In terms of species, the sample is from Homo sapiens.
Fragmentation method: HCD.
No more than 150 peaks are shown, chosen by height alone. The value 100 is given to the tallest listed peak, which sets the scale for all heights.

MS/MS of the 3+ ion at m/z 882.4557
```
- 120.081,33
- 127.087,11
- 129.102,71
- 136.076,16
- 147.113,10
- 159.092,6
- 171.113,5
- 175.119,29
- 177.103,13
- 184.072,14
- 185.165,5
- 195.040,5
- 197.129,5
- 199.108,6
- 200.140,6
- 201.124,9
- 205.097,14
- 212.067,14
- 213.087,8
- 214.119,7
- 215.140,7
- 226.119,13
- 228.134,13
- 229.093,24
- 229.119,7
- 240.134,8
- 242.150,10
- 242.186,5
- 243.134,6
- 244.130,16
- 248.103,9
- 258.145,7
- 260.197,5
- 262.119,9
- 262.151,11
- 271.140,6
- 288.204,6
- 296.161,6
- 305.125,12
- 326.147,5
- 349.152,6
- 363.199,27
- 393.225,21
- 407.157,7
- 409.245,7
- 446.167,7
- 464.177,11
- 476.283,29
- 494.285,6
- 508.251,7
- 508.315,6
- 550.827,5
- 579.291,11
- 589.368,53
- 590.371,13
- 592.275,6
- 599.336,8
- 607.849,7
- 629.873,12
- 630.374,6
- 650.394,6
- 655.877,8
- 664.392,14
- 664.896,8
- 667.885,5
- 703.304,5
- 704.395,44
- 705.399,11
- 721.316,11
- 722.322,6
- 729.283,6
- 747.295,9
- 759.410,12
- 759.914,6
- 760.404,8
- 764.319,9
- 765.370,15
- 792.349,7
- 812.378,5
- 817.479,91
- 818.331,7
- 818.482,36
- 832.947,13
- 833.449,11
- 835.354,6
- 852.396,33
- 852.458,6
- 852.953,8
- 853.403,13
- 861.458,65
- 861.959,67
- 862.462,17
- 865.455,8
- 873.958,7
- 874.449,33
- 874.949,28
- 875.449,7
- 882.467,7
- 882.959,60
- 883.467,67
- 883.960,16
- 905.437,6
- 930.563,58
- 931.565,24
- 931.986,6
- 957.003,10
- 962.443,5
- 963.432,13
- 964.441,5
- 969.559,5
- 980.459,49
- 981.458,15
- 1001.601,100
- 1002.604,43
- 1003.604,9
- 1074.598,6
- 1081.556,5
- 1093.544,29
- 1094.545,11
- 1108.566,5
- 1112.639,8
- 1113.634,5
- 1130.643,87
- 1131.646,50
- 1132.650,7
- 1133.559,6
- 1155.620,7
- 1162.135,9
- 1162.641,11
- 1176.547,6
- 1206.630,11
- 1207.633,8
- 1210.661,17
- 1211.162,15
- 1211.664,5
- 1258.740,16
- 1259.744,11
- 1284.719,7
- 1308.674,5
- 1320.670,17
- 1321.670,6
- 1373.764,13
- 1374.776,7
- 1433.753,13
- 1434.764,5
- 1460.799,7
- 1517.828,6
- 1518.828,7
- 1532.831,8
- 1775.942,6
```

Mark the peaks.
175.119 [y1 +R] | 262.151 [y2 +S] | 363.199 [y3 +T] | 476.283 [y4 +I] | 589.368 [y5 +I] | 704.395 [y6 +D] | 817.479 [y7 +L] | 409.245 [y7++] | 930.563 [y8 +I] | 1001.601 [y9 +A] | 1130.643 [y10 +E] | 1258.740 [y11 +K] | 629.873 [y11++] | 1373.764 [y12 +D] | 1460.799 [y13 +S] | 1517.828 [y14 +G] | 759.410 [y14++] | 832.947 [y15++ +F] | 861.458 [y16++ +G] | 1112.639 [y10-H2O] | 852.458 [y16-H2O++] | 296.161 [b3-H2O] | 177.103 [internal-GF-CO] | 197.129 [internal-IT-H2O] | 201.124 [internal-LD-CO] | 205.097 [internal-GF] | 215.140 [internal-IT] | 229.119 [internal-LD] | 240.134 [internal-KE-H2O] | 244.130 [internal-DK] | 258.145 [internal-KE] | 262.119 [internal-GFG] | 349.152 [internal-GFGS] | 407.157 [internal-FGSD] | 120.081 [imm(F)] | 136.076 [imm(Y)] | 590.371 [y5 M+1] | 630.374 [y11++ M+1] | 705.399 [y6 M+1] | 759.914 [y14++ M+1] | 818.482 [y7 M+1] | 833.449 [y15++ M+1] | 852.953 [y16-H2O++ M+1] | 861.959 [y16++ M+1] | 862.462 [y16++ M+2] | 931.565 [y8 M+1] | 1002.604 [y9 M+1] | 1003.604 [y9 M+2] | 1113.634 [y10-H2O M+1] | 1131.646 [y10 M+1] | 1132.650 [y10 M+2] | 1259.744 [y11 M+1] | 1374.776 [y12 M+1] | 1518.828 [y14 M+1]

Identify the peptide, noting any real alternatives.
EALYTAM(ox)KGFGSDKEAILDIITSR
Match probability: 99%
Runners-up: n/a

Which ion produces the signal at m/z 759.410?
Peak at m/z 759.410, assigned y14++: the last 14 residues (GSDKEAILDIITSR), charge 2+.

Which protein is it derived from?
Annexin A6 (ANXA6, P08133), residues 27 to 50.

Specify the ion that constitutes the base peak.
The peak at m/z 1001.601 comes from y9, that is, the last 9 residues (AILDIITSR), charge 1+.